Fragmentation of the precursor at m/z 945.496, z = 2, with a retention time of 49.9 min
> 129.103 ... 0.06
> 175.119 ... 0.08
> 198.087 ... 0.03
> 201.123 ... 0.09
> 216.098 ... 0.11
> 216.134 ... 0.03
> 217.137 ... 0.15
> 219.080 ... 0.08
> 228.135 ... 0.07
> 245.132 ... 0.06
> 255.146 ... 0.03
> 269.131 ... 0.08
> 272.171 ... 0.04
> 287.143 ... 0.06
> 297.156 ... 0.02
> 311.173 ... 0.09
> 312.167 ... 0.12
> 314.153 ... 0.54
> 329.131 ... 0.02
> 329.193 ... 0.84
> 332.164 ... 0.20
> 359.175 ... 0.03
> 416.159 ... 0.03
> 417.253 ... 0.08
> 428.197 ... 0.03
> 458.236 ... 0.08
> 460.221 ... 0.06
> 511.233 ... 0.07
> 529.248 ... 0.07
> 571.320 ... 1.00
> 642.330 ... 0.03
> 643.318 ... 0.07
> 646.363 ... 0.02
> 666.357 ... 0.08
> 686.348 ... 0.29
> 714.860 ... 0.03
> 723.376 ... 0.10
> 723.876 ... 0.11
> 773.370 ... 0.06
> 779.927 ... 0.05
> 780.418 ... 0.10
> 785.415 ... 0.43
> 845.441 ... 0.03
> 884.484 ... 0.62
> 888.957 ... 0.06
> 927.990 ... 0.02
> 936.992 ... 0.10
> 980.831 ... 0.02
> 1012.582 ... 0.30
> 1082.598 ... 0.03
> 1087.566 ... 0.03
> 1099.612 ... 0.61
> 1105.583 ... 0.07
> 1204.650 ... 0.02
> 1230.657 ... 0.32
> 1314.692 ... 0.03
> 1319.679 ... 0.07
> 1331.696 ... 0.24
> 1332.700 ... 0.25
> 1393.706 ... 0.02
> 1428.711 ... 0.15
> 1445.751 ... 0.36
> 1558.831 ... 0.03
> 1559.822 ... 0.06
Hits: {"LSMINTMSKIRGQEKGP": "90%"}
Modifications: none | Monoisotopic mass: 1888.9863 Da | Share of listed intensity explained: 56% | Bond coverage: 10 of 16 | Protein match: Endophilin-A1 (SH3GL2, Q99962) | Residues: 68-84 | Residues whose order the peaks leave open: I10-G12, Q13-P17
Fragment matches:
198.087: int(NT-H2O)
201.123: b2
216.098: int(NT)
216.134: int(SK)
217.137: int(MI-CO)
219.080: int(SM)
228.135: int(IN)
245.132: int(MI)
314.153: b3-H2O
332.164: b3
359.175: int(MIN)
460.221: int(MINT)
642.330: b6-H2O
643.318: b6-NH3
666.357: y12++
714.860: y13-NH3++
723.376: y13++
723.876: y13++ 13C
773.370: b7-H2O
779.927: y14++
845.441: y15++
884.484: y8
888.957: y16++
936.992: precursor-NH3++
1012.582: y9
1082.598: y10-NH3
1099.612: y10
1230.657: y11
1314.692: b12-H2O
1331.696: y12
1332.700: b12
1428.711: y13-NH3
1445.751: y13
1558.831: y14

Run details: The biological source of the sample is Homo sapiens. Fragmentation mode: HCD.